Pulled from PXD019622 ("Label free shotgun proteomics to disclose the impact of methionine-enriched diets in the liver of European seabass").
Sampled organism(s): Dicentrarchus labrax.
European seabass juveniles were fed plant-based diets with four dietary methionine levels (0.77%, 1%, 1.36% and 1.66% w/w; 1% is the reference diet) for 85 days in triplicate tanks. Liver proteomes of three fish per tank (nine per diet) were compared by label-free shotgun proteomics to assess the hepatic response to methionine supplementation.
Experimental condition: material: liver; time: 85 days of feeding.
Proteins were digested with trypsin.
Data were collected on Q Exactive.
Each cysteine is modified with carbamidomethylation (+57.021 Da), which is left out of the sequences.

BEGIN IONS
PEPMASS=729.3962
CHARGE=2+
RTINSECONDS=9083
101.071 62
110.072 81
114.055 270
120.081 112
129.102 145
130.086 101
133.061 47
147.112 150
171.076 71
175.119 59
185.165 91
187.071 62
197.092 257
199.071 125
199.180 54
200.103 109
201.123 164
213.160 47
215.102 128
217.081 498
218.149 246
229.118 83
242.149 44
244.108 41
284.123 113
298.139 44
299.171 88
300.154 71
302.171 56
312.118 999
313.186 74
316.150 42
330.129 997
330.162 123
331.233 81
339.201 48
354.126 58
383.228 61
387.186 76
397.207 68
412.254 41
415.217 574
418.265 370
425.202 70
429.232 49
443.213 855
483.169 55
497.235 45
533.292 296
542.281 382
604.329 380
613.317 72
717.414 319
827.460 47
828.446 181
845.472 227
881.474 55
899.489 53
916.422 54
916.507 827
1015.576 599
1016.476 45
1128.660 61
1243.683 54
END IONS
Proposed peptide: (ac)-ATDIVAQLADSLAK
How sure: 99%
Other candidates: none close
Formula: C63H108N16O23
Calculated monoisotopic mass: 1456.7773 Da
Share of listed intensity explained: 89%
Measured neutral mass: 1456.778 Da
Order not fixed by the main ion series: none
Peak labels:
101.07: immonium Q
114.06: b(1)
129.10: y(1)-H2O
130.09: y(1)-NH3
147.11: y(1)
185.17: int(IV-CO)
187.07: int(AD)
197.09: b(2)-H2O
199.07: int(TD-H2O)
200.10: int(AQ)
201.12: y(2)-NH3
213.16: int(IV)
215.10: b(2)
217.08: int(TD)
218.15: y(2)
229.12: int(DI)
242.15: int(QL)
298.14: int(DSL-H2O)
299.17: int(VAQ)
300.15: int(LAD)
312.12: b(3)-H2O
313.19: int(AQL)
316.15: int(DSL)
330.13: b(3)
331.23: y(3)
387.19: int(LADS)
412.25: int(IVAQ)
415.22: a(4)
418.27: y(4)
425.20: b(4)-H2O
429.23: int(TDIV)
443.21: b(4)
533.29: y(5)
542.28: b(5)
604.33: y(6)
613.32: b(6)
717.41: y(7)
827.46: y(8)-H2O
828.45: y(8)-NH3
845.47: y(8)
899.49: y(9)-NH3
916.51: y(9)
1015.58: y(10)
1128.66: y(11)
1243.68: y(12)